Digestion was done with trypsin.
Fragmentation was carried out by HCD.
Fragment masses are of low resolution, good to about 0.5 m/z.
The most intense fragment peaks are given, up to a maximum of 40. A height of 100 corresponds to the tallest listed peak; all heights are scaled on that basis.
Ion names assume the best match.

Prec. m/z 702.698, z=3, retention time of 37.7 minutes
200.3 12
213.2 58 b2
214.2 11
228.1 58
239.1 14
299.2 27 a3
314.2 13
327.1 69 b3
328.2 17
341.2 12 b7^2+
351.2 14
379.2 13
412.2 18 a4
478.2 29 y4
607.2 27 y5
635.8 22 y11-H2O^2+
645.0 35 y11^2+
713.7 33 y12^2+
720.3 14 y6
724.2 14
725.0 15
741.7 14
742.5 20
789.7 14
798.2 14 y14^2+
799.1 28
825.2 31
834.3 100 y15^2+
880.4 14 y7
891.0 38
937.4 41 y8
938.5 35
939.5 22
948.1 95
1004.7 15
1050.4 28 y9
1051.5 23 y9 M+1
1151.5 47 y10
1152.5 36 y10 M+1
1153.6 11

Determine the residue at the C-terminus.
Arginine, symbol R.

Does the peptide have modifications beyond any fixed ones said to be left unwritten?
Yes, this peptide carries carbamidomethylation on C13.

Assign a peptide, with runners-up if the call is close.
1. VLNIAIGHHTLGC[Carbamidomethyl]IESSER (0.99)

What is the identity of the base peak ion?
What appears at m/z 834.3 is y15^2+, namely the last 15 residues (AIGHHTLGCIESSER), charge 2+.